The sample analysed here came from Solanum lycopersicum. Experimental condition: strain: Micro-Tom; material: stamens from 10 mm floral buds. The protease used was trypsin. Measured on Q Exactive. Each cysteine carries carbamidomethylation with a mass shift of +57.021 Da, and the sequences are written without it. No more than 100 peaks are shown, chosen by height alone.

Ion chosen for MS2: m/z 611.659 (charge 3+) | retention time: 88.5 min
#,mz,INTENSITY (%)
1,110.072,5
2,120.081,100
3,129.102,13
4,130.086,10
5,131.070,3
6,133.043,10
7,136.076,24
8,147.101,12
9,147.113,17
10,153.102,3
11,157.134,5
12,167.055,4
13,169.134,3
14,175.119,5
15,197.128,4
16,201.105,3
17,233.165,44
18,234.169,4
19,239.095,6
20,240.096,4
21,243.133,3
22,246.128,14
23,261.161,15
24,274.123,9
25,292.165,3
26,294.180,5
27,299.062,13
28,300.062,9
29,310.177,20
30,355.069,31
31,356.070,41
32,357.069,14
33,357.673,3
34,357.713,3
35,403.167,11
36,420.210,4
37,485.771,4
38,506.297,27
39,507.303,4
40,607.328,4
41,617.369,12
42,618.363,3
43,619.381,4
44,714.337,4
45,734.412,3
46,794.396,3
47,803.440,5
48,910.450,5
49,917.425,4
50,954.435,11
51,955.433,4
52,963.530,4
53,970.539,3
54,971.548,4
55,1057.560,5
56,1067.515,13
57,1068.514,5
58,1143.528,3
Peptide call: FLCLELSHVDIPVYK
Est. probability: 0.99
PTMs: only the fixed ones
Matched intensity: 59%
Cleavages seen: 8 of 14
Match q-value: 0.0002
Protein: 2-methoxy-6-polyprenyl-1,4-benzoquinol methylase, mitochondrial (COQ5, A0A3Q7EI50)
Species: Solanum lycopersicum
Neutral mass: 1831.955 Da
Residues the ladder does not order: F1-L2, C3-L6, H8-V9, P12-V13
Peak labels: 147.113 is y1 | 310.177 is y2 | 506.297 is y4 | 619.381 is y5 | 734.412 is y6 | 970.539 is y8 | 485.771 is y8(2+) | 1057.560 is y9 | 261.161 is b2 | 129.102 is y1-18 | 130.086 is y1-17 | 292.165 is y2-18 | 233.165 is a2 | 169.134 is internal-PV-28 | 197.128 is internal-PV | 243.133 is internal-LE | 246.128 is internal-LC-28 | 274.123 is internal-LC | 403.167 is internal-CLE | 110.072 is immonium H | 120.081 is immonium F | 133.043 is immonium C(cam) | 136.076 is immonium Y | 234.169 is a2 iso1 | 507.303 is y4 iso1 | 971.548 is y8 iso1